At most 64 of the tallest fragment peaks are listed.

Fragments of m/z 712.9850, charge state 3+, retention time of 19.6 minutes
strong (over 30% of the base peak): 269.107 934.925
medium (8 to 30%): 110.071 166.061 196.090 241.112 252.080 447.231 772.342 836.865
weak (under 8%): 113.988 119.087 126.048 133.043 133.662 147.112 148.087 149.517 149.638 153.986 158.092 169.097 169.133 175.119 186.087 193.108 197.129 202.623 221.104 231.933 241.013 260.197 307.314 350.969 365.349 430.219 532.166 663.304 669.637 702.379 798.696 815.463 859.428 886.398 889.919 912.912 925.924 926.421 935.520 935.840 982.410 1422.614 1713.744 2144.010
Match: MHPVEGIC[Carbamidomethyl]SSGTPVTDSQGR, carrying a sodium ion in place of a proton (+21.982 Da) at an undetermined site, probability 40%
Observed mass: 2135.933 Da
Fragment annotation:
imm. H: 110.071
imm. C(cam): 133.043
y1-NH3: 158.092
internal PV-CO: 169.133
y1: 175.119
internal QG: 186.087
internal PV: 197.129
a2: 241.112
b2: 269.107
y8++: 430.219
y4: 447.231
y6: 663.304
y16++: 836.865
y8: 859.428
y17++: 886.398
y18-H2O++: 925.924
y18-H2O++ isotope: 926.421
y18++: 934.925

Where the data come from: The digestion used trypsin. The measurements were made on Q Exactive.